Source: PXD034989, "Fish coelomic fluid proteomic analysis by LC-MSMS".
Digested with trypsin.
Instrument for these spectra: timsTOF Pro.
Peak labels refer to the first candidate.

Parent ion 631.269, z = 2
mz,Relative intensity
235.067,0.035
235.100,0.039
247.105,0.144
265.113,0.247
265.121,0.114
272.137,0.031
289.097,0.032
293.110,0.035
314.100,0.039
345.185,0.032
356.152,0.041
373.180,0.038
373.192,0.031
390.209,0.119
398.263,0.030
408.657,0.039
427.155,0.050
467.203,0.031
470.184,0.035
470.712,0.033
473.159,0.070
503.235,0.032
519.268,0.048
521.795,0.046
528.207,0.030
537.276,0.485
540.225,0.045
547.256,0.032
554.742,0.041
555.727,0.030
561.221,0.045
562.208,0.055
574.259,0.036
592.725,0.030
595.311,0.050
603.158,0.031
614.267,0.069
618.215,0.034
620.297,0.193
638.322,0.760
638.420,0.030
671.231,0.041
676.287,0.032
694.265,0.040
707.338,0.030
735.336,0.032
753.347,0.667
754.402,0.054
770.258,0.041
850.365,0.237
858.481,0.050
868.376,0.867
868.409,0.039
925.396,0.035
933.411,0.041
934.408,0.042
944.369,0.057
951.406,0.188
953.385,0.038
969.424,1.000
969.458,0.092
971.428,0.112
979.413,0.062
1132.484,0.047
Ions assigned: {"969.424": "y(8)", "868.376": "y(7)", "638.322": "y(5)", "753.347": "y(6)", "537.276": "y(4)", "265.113": "a(2)", "850.365": "y(7)-H2O", "951.406": "y(8)-H2O", "390.209": "y(3)", "519.268": "y(4)-H2O", "1132.484": "y(9)", "373.180": "y(3)-NH3", "293.110": "b(2)", "735.336": "y(6)-H2O"}
Sequence: EYTDDTFNTR
How sure: 0.99
Mods: none | Formula: C53H76N14O22 | Calculated monoisotopic mass: 1260.5259 Da | Explained intensity: 66% | Backbone bonds with an ion: 7 of 9 | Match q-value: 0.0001 | From protein: ferroxidase (hephl1a, A0A6P6LAU2) | Protein positions: 785-794 | Stretches of unproven order: N8-R10